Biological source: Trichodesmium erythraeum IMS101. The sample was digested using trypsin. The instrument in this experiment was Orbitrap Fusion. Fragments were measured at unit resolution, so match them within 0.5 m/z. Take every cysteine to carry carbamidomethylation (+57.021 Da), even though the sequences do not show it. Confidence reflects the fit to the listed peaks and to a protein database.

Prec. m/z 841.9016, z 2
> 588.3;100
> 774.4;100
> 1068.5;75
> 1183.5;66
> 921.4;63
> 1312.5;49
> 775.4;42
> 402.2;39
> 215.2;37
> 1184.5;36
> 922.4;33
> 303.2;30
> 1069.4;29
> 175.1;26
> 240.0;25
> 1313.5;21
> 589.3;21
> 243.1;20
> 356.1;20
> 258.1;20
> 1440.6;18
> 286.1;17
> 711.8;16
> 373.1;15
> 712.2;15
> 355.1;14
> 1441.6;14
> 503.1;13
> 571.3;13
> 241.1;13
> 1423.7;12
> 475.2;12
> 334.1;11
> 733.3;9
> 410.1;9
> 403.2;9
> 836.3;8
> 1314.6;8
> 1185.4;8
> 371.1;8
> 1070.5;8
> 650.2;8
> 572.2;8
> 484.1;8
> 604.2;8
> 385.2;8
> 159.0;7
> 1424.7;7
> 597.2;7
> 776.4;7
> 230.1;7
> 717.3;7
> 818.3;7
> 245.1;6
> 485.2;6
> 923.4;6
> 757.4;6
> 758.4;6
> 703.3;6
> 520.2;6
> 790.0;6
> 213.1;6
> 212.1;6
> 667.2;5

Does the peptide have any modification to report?
No modifications to list.

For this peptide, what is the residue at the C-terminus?
The residue is arginine (R).

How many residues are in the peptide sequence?
12 residues in total.

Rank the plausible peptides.
LEQEDFFWWVQR - 99%

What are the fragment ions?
{"175.1": "y1", "303.2": "y2", "402.2": "y3", "588.3": "y4", "774.4": "y5", "921.4": "y6", "1068.5": "y7", "1183.5": "y8", "1312.5": "y9", "1440.6": "y10", "243.1": "b2", "371.1": "b3", "286.1": "y2-NH3", "385.2": "y3-NH3", "571.3": "y4-NH3", "757.4": "y5-NH3", "1423.7": "y10-NH3", "711.8": "y10-H2O 2+", "597.2": "b5-H2O", "215.2": "a2", "159.0": "imm. W", "403.2": "y3 isotope", "589.3": "y4 isotope", "775.4": "y5 isotope", "922.4": "y6 isotope", "1069.4": "y7 isotope", "1184.5": "y8 isotope", "1313.5": "y9 isotope", "1424.7": "y10-NH3 isotope", "1441.6": "y10 isotope"}

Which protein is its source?
4-alpha-glucanotransferase (Tery_1296, Q116E8), residues 273 to 284.

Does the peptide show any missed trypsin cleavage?
Missed cleavages: none.